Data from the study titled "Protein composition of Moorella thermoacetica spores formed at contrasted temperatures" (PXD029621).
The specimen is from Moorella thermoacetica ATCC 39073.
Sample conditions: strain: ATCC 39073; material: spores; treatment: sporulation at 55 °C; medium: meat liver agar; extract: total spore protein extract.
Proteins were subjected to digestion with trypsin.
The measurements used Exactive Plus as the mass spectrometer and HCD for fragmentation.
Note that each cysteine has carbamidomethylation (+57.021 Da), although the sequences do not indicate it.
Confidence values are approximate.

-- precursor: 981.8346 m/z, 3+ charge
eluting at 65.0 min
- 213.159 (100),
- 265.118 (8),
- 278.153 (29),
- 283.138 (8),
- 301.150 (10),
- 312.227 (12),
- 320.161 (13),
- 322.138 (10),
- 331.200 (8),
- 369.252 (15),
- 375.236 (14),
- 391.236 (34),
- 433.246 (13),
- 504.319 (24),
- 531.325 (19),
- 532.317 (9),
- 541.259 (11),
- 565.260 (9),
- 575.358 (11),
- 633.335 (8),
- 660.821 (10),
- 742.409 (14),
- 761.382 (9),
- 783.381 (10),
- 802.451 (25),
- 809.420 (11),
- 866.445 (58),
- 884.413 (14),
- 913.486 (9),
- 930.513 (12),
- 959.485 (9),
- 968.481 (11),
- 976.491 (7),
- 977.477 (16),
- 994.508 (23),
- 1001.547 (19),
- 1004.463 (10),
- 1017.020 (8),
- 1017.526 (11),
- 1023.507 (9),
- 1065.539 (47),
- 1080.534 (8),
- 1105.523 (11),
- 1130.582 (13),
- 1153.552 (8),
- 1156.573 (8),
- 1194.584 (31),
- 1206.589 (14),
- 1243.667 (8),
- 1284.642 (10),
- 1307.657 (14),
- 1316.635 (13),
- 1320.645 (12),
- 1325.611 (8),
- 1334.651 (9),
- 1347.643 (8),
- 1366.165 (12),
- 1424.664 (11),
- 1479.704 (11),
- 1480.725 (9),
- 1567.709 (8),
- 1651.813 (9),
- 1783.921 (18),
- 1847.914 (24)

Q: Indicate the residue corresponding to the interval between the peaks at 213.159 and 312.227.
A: That is a gap of 99.068, so it matches valine (V) (residue mass 99.068).

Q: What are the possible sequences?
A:
1) IVVGYTYDGKPVTAGDLEAQGSM(ox)ALLMK (99%)

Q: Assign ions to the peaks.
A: 278.153 (y2), 391.236 (y3), 504.319 (y4), 575.358 (y5), 809.420 (y7), 866.445 (y8), 994.508 (y9), 1065.539 (y10), 1194.584 (y11), 1307.657 (y12), 1479.704 (y14), 1651.813 (y16), 1847.914 (y18), 1017.020 (y20++), 1206.589 (y23++), 1316.635 (y25++), 1366.165 (y26++), 213.159 (b2), 312.227 (b3), 369.252 (b4), 532.317 (b5), 968.481 (b9), 802.451 (y8-CH4SO), 976.491 (y9-H2O), 977.477 (y9-NH3), 1001.547 (y10-CH4SO), 1130.582 (y11-CH4SO), 1243.667 (y12-CH4SO), 1783.921 (y18-CH4SO), 265.118 (int. YT), 301.150 (int. DGK), 320.161 (int. VGY), 322.138 (int. GYT), 541.259 (int. PVTAGD), 1017.526 (y20++ isotope)

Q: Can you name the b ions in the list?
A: b2, b3, b4, b5 and b9.